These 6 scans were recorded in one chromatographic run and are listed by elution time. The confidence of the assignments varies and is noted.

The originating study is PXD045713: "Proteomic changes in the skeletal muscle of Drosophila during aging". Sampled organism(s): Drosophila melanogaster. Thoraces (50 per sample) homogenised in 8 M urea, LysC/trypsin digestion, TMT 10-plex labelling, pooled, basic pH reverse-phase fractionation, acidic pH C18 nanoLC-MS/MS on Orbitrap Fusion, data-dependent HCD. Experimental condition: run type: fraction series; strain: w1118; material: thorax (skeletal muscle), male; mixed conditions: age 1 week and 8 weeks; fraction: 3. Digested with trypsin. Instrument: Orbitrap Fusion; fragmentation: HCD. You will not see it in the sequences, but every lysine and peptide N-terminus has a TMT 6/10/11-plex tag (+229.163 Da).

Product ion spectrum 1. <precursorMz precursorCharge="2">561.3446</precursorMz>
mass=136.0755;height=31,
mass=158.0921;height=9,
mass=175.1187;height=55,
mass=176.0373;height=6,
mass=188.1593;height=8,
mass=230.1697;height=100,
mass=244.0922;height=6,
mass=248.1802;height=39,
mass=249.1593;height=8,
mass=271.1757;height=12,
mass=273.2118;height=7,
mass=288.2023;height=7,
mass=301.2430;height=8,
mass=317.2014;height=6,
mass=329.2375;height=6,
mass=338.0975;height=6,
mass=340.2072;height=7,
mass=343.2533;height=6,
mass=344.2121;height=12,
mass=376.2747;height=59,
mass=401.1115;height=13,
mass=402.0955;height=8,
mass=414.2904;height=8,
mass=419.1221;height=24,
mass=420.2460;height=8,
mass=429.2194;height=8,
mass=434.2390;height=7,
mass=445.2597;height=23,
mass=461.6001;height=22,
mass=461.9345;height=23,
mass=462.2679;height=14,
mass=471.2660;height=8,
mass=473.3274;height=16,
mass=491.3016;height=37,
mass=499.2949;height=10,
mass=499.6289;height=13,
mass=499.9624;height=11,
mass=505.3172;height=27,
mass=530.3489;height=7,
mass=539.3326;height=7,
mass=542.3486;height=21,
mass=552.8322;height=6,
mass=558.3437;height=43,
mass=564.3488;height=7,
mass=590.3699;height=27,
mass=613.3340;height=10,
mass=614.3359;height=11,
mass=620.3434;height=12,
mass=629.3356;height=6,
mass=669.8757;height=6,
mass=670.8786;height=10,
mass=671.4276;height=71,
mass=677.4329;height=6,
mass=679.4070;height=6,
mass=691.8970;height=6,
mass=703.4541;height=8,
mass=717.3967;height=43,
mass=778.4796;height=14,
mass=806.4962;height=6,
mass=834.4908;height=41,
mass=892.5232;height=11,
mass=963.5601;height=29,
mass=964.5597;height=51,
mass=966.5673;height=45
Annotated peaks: y1 = 175.1187; y2 = 288.2023; y4 = 564.3488; y5 = 677.4329; y6 = 778.4796; b1 = 344.2121; b2 = 445.2597; b3 = 558.3437; b4 = 671.4276; b5 = 834.4908; y1-NH3 = 158.0921; y2-NH3 = 271.1757; y3-NH3 = 434.2390; a3 = 530.3489; a5 = 806.4962; parent-NH3++ = 552.8322; Imm-Y = 136.0755; tag ion = 230.1697
Proposed peptide: NTILYIR, 55%; alternatively NTILYLR, 40%

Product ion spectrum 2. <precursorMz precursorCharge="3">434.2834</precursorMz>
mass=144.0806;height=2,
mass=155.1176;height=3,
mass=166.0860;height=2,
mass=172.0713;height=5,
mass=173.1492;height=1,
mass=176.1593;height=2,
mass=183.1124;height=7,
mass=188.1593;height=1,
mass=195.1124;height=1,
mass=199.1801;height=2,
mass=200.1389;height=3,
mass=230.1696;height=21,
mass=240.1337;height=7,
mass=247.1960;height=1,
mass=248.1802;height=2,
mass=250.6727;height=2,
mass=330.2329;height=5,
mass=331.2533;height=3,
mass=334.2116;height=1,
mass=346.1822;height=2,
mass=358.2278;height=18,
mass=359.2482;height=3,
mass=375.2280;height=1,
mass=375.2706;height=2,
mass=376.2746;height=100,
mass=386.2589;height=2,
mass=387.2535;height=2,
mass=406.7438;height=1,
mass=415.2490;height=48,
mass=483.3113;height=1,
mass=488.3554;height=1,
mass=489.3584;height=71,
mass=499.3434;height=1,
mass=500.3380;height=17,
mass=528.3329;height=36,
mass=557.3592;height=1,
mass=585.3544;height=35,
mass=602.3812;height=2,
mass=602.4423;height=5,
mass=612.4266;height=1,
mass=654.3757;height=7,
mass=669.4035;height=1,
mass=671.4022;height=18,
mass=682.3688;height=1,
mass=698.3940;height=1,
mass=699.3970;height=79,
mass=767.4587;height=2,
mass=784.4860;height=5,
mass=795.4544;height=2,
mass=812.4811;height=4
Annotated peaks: y1 = 376.2746; y2 = 489.3584; y3 = 602.4423; y5++ = 387.2535; b1 = 358.2278; b2 = 415.2490; b3 = 528.3329; b4 = 585.3544; b5 = 699.3970; b6 = 812.4811; y1-NH3 = 359.2482; b5-NH3 = 682.3688; b6-NH3 = 795.4544; a1 = 330.2329; a3 = 500.3380; a4 = 557.3592; a5 = 671.4022; a6 = 784.4860; internal GN = 172.0713; tag ion = 230.1696
Proposed peptide: QGLGNIIK, 99%
Elemental formula: C53[13C]8H107N13[15N]2O15 | Mass error: +0.3 ppm | Protein's organism: Drosophila melanogaster

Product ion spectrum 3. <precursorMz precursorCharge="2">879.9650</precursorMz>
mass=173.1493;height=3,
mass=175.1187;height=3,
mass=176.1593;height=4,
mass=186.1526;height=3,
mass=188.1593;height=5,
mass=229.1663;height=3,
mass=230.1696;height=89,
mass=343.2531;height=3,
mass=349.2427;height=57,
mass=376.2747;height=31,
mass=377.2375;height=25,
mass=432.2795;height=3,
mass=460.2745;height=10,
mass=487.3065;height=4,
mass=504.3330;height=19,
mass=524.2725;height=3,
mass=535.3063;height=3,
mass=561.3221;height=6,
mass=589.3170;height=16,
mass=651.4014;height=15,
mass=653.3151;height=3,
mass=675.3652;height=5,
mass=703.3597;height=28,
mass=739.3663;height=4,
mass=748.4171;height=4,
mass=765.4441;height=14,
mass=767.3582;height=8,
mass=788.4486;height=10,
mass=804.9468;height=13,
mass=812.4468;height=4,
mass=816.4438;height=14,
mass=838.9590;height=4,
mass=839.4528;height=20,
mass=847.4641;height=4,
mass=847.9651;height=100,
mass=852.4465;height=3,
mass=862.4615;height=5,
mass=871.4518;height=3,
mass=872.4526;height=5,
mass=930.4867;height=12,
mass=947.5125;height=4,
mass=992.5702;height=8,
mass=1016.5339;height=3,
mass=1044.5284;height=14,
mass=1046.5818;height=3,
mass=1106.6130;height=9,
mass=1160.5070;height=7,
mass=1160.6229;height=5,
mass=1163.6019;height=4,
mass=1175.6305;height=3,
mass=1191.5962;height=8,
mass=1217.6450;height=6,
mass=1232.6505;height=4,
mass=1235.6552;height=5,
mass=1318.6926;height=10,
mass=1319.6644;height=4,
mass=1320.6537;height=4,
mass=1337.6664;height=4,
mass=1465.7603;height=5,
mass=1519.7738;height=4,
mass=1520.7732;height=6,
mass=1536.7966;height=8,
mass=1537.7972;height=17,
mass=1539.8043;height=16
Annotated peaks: y1 = 376.2747; y2 = 504.3330; y3 = 651.4014; y4 = 765.4441; y6 = 992.5702; y7 = 1106.6130; y8 = 1235.6552; b1 = 377.2375; b2 = 524.2725; b3 = 653.3151; b4 = 767.3582; y2-NH3 = 487.3065; y4-NH3 = 748.4171; y5-NH3 = 862.4615; y8-H2O = 1217.6450; y9-CH4SO = 1318.6926; b2-CH4SO = 460.2745; b3-CH4SO = 589.3170; b4-CH4SO = 703.3597; b5-CH4SO = 816.4438; b6-CH4SO = 930.4867; b7-CH4SO = 1044.5284; b8-CH4SO = 1191.5962; a1 = 349.2427; a4 = 739.3663; parent-CH4SO++ = 847.9651; parent-NH3++ = 871.4518; tag ion = 230.1696
Proposed peptide: FM[Oxidation]ENINNFQK, 99%
Elemental formula: C73[13C]8H125N17[15N]2O22S | Mass error: -1.2 ppm | Protein's organism: Drosophila melanogaster

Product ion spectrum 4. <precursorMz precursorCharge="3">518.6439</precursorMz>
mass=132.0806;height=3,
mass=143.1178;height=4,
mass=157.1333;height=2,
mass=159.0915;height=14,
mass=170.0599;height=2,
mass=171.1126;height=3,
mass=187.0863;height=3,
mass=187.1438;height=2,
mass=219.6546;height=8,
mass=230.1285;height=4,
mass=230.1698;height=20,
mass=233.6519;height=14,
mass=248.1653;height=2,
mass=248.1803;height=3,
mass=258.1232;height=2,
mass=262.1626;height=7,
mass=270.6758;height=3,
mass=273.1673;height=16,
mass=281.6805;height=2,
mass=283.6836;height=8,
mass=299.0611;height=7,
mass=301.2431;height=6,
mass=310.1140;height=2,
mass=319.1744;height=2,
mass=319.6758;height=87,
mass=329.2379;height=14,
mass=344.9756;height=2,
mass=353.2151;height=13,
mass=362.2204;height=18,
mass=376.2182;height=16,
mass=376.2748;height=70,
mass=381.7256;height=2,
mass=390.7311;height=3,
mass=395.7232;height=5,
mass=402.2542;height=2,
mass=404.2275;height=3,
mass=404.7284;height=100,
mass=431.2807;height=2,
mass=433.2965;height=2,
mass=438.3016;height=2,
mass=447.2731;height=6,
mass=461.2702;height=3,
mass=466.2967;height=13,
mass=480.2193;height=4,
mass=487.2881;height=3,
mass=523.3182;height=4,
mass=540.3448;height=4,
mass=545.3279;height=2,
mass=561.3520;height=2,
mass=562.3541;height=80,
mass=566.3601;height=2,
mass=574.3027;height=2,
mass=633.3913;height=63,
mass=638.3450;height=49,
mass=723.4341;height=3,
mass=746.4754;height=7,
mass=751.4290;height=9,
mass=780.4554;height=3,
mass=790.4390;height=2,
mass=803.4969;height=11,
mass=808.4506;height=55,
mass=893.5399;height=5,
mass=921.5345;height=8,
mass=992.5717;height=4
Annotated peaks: y1 = 376.2748; y2 = 562.3541; y2++ = 281.6805; y3 = 633.3913; y4 = 746.4754; y5 = 803.4969; y5++ = 402.2542; b1 = 329.2379; b2 = 466.2967; b2++ = 233.6519; b3 = 523.3182; b3++ = 262.1626; b4 = 638.3450; b4++ = 319.6758; b5 = 751.4290; b5++ = 376.2182; b6 = 808.4506; b6++ = 404.7284; b7 = 921.5345; b7++ = 461.2702; b8 = 992.5717; y2-NH3 = 545.3279; y2-NH3++ = 273.1673; b6-H2O = 790.4390; b6-H2O++ = 395.7232; a1 = 301.2431; a2 = 438.3016; a5 = 723.4341; a6 = 780.4554; a7 = 893.5399; internal LG-CO = 143.1178; internal LG = 171.1126; internal AW-CO = 230.1285; internal AW = 258.1232; internal HGD = 310.1140; Imm-W = 159.0915; tag ion = 230.1698
Proposed peptide: VHGDLGLAWK, 99%
Elemental formula: C67[13C]8H118N16[15N]2O17 | Mass error: -2.1 ppm | Protein's organism: Drosophila melanogaster

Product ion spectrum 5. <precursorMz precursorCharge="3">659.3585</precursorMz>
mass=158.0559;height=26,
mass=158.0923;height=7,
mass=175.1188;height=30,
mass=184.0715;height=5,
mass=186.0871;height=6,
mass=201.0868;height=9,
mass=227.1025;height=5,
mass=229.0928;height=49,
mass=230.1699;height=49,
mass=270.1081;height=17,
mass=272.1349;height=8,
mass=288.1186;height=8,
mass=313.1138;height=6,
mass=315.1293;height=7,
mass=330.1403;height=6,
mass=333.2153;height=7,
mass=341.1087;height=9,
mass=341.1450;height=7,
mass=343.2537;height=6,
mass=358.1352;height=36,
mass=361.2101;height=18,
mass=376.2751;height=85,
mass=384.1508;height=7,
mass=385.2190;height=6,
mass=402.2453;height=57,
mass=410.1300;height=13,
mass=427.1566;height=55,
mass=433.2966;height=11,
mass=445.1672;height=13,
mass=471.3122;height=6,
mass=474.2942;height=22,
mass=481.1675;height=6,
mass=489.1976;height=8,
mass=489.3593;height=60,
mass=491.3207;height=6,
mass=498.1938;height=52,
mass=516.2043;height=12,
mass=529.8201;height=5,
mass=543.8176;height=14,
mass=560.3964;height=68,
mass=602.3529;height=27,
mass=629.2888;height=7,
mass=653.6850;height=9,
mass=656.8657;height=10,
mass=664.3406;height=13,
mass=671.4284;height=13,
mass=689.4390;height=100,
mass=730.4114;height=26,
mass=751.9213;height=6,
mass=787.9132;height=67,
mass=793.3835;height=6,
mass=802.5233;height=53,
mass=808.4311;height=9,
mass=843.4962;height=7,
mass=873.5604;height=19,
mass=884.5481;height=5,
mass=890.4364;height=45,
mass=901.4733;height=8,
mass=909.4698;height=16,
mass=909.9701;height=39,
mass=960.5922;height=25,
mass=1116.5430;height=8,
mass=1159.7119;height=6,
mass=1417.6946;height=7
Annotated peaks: y1 = 175.1188; y3 = 402.2453; y5 = 664.3406; y6 = 793.3835; y7 = 890.4364; y13++ = 808.4311; b1 = 361.2101; b2 = 474.2942; b3 = 602.3529; b4 = 730.4114; b5 = 843.4962; b7++ = 543.8176; b9++ = 656.8657; b11++ = 787.9132; b13++ = 901.4733; y1-NH3 = 158.0923; y2-NH3 = 272.1349; y3-NH3 = 385.2190; y9-NH3 = 1116.5430; a1 = 333.2153; parent-NH3+++ = 653.6850; internal PEFD = 489.1976; tag ion = 230.1699
Proposed peptide: MLQQLSRPEFDLNR, 99%
Elemental formula: C83[13C]4H143N24[15N]O25S | Mass error: +1.2 ppm | Protein's organism: Drosophila melanogaster

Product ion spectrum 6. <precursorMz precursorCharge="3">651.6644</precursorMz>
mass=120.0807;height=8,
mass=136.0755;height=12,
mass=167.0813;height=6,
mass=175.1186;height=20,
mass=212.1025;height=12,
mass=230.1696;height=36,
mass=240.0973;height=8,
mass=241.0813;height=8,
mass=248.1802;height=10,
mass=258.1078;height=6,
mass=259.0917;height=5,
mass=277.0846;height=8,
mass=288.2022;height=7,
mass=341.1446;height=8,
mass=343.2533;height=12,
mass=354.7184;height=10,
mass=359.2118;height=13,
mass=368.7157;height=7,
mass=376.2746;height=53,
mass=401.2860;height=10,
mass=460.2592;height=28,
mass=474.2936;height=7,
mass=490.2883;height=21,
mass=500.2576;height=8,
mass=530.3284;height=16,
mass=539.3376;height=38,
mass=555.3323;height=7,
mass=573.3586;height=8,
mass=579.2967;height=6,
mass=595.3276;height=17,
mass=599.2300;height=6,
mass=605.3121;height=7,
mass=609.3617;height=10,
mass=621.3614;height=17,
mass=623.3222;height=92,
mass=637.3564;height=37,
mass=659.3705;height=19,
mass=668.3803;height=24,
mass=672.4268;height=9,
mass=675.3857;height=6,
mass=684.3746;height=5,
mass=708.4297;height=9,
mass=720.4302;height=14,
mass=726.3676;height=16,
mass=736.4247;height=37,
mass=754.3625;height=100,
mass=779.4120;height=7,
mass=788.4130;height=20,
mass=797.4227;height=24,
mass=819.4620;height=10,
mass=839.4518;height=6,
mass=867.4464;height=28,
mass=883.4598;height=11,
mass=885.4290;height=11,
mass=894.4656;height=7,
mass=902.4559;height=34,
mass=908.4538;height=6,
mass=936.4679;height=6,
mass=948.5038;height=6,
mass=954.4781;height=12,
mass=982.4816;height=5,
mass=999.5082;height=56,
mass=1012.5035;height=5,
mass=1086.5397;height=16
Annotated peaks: y1 = 175.1186; y2 = 288.2022; y3 = 401.2860; y4 = 530.3284; y5 = 659.3705; y6 = 788.4130; y7 = 902.4559; y8 = 999.5082; y8++ = 500.2576; y9 = 1086.5397; b1 = 359.2118; b2 = 460.2592; b3 = 623.3222; b4 = 754.3625; b5 = 867.4464; b6 = 954.4781; y7-NH3 = 885.4290; y8-NH3 = 982.4816; b3-H2O = 605.3121; b6-H2O = 936.4679; a3 = 595.3276; a4 = 726.3676; a5 = 839.4518; internal PN = 212.1025; internal EE-H2O = 241.0813; internal EE = 259.0917; internal PNE = 341.1446; internal PNEEE = 599.2300; Imm-Y = 136.0755; tag ion = 230.1696
Proposed peptide: ETYMLSPNEEELIR, 99%
Elemental formula: C82[13C]4H138N19[15N]O29S | Mass error: -2.6 ppm | Protein's organism: Drosophila melanogaster